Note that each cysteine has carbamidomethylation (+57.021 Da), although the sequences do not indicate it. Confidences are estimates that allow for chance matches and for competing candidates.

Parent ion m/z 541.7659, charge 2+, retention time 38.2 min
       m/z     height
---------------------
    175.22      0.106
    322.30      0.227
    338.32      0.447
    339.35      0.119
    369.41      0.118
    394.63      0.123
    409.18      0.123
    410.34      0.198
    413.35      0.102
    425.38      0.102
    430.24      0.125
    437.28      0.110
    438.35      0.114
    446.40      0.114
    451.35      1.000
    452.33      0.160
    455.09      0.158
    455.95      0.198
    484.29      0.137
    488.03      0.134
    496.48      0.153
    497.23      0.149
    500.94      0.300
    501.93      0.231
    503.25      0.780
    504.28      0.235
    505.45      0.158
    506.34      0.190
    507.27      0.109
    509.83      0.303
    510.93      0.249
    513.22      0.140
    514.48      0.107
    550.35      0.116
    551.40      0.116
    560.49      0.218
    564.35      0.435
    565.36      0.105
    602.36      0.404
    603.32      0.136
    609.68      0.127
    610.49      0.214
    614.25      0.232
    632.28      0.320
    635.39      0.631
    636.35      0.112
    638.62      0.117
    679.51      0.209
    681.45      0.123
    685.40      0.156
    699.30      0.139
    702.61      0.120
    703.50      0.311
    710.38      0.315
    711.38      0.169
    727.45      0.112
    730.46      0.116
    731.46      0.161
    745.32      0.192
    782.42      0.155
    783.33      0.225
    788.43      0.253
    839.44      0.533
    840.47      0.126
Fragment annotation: y1 (175.22), y2 (338.32), y3 (451.35), y3 iso1 (452.33), y8^2 (455.95), y9^2 (484.29), y4 (564.35), y4 iso1 (565.36), b7-H2O (614.25), b7 (632.28), y5 (635.39), y5 iso1 (636.35), b8 (745.32), y6 (782.42), y7 (839.44), y7 iso1 (840.47)
Peptide: DGAGM[+15.9949]AILYR [99%]
Modified residues: oxidation on M5
Formula: C46H75N13O15S
Calculated monoisotopic mass: 1081.5226 Da
Explained intensity: 36%
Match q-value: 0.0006
Source protein: Glycosyl transferase, WecB/TagA/CpsF family (PP_3141, Q88I60)
Species: Pseudomonas putida
Order not fixed by the main ion series: none

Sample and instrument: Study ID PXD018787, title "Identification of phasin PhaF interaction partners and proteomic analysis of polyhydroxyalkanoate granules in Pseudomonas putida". The sample originates from Pseudomonas putida KT2440. The peptides come from proteins digested with trypsin. Fragmentation: CID; instrument: LTQ Orbitrap Velos. Fragments were measured at unit resolution, so match them within 0.5 m/z.